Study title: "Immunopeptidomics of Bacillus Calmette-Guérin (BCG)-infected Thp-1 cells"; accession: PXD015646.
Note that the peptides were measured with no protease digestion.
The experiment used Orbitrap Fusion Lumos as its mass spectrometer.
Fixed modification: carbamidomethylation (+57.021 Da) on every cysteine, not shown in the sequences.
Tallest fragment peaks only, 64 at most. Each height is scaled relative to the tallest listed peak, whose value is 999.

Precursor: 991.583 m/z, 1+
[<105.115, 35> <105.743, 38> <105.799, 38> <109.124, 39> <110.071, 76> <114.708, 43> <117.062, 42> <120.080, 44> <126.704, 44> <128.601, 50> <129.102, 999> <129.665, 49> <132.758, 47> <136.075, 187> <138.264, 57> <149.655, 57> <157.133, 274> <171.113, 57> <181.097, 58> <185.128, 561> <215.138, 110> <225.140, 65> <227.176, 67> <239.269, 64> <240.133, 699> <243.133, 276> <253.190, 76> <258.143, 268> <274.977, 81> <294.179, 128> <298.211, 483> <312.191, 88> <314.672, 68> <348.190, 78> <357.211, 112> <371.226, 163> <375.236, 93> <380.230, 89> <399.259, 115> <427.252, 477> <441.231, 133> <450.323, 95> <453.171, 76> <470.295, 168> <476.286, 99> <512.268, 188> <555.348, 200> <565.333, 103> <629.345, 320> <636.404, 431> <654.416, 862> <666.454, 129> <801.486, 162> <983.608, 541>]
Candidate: AILEKVFTA
Certainty: confident, 99%
Modifications: none; Calculated monoisotopic mass: 990.5750 Da; Intensity explained: 45%; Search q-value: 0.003; Source protein: Ceramide synthase 6 (CERS6, Q6ZMG9); Neutral mass: 990.576 Da; Order not shown by the fragments: A1-I2, T8-A9
Fragment annotation: y5 (565.333); b2 (185.128); b3 (298.211); b4 (427.252); b5 (555.348); b6 (654.416); b7 (801.486); b6-H2O (636.404); a2 (157.133); a4 (399.259); int(VFT) (348.190); int(EKV) (357.211); int(LEK) (371.226); int(KVF) (375.236); int(LEKV) (470.295); int(KVFT) (476.286); immonium F (120.080)